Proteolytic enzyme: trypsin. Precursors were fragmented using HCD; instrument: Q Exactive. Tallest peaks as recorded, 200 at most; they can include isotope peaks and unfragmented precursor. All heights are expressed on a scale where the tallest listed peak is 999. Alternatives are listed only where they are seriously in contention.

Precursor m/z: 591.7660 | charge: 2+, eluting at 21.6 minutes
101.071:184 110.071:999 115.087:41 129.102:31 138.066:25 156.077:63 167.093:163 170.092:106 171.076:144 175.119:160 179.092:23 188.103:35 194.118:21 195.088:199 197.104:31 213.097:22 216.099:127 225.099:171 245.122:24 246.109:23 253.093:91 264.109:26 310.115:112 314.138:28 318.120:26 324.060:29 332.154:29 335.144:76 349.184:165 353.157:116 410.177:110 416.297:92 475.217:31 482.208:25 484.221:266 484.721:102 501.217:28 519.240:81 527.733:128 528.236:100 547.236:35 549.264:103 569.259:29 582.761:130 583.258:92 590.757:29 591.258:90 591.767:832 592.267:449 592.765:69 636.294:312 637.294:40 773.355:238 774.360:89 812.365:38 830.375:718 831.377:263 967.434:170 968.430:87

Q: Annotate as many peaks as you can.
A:
m/z 101.071: a1
m/z 110.071: Imm-H
m/z 167.093: int HG-CO
m/z 175.119: y1
m/z 188.103: a2
m/z 195.088: int HG
m/z 197.104: int SH-CO
m/z 216.099: b2
m/z 225.099: int SH
m/z 245.122: y2-NH3
m/z 332.154: y3-NH3
m/z 335.144: b3-H2O
m/z 349.184: y3
m/z 353.157: b3
m/z 410.177: b4
m/z 475.217: y9-H2O^2
m/z 484.221: y9^2
m/z 484.721: y9^2 isotope
m/z 519.240: a5
m/z 527.733: y10^2
m/z 528.236: y10^2 isotope
m/z 547.236: b5
m/z 549.264: y5
m/z 582.761: precursor-H2O^2
m/z 583.258: precursor-H2O^2 isotope
m/z 591.767: precursor^2
m/z 592.267: precursor^2 isotope
m/z 592.765: precursor^2 2nd isotope
m/z 636.294: y6
m/z 637.294: y6 isotope
m/z 773.355: y7
m/z 774.360: y7 isotope
m/z 812.365: y8-H2O
m/z 830.375: y8
m/z 831.377: y8 isotope
m/z 967.434: y9
m/z 968.430: y9 isotope

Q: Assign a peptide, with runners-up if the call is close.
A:
1. (+57.02)-ASHGHSAESSR (confidence 90%)